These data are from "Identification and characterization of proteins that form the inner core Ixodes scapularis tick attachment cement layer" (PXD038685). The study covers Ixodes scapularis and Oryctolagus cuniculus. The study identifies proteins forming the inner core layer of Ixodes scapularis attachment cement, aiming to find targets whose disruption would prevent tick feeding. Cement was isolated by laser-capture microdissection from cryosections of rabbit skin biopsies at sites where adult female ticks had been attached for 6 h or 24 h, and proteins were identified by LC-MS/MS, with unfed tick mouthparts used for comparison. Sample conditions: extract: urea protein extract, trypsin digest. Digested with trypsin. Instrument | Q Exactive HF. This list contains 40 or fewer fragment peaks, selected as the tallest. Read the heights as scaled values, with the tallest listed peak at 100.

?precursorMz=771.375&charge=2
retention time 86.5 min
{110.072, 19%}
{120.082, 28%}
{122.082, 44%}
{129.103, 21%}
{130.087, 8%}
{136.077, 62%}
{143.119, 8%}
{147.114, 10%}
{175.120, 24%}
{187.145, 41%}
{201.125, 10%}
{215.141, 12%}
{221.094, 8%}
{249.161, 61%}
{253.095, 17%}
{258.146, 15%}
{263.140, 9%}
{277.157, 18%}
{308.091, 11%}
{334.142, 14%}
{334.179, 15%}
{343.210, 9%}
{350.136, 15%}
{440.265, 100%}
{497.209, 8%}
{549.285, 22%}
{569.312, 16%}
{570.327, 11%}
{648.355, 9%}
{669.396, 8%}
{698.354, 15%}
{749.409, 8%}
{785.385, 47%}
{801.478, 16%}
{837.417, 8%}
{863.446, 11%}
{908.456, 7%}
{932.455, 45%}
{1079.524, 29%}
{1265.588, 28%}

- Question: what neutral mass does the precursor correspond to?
  Mass (neutral) 1540.735 Da, computed as (m/z − 1.00728) × 2.

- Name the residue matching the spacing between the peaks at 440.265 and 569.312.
  Peak-to-peak difference 129.047; matches glutamate (E), residue mass 129.043.

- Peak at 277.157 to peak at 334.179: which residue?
  Peak-to-peak difference 57.022; matches glycine (G), residue mass 57.021.

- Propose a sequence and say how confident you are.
  1. IYGEFFSEEPPAR (0.99)

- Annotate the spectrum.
  y1+ = 175.120 | y3+ = 343.210 | y4+ = 440.265 | y5+ = 569.312 | y6+ = 698.354 | y7+ = 785.385 | y8+ = 932.455 | y9+ = 1079.524 | y11+ = 1265.588 | b2+ = 277.157 | b3+ = 334.179 | a2+ = 249.161 | int YG = 221.094 | int GEF = 334.142 | int YGE = 350.136 | int YGEF = 497.209 | immonium F = 120.082 | immonium Y = 136.077

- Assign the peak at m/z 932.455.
  m/z 932.455 = y8+; the last 8 residues (FSEEPPAR), charge 1+.

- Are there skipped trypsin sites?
  Count: 0.

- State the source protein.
  Translation initiation inhibitor UK114/IBM1, putative (IscW_ISCW017589, B7PFN4, Ixodes scapularis), residues 65 to 77.